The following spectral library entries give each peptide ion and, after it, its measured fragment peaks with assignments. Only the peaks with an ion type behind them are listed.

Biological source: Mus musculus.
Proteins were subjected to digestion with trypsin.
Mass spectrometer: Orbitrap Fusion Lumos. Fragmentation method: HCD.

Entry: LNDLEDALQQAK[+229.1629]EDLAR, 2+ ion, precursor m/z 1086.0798
175.119	43	y1
201.123	11	DL-CO internal
228.134	25	b2
229.118	9	DL internal
230.077	15	ND internal
230.170	40	tag ion
246.156	12	y2
326.135	15	b3-NH3
343.161	100	b3
358.161	12	DLE internal
359.240	88	y3
474.267	21	y4
603.310	14	y5
673.372	11	AK[+229.1629]ED internal
736.425	45	y11++
771.352	9	b7
793.938	9	y12++
858.456	9	y13++
915.001	13	y14++
960.566	13	y6
1031.604	30	y7
1077.574	14	precursor-NH3++
1078.066	24	precursor-NH3++ M+1
1142.640	20	y8-NH3
1159.661	24	y8
1160.664	26	y8 M+1
1270.700	26	y9-NH3
1287.721	31	y9
1288.723	44	y9 M+1
1400.804	22	y10
1471.838	14	y11
1569.846	12	y12-NH3
1586.867	16	y12
1698.897	17	y13-NH3
1715.906	11	y13
Assignment confidence: 99%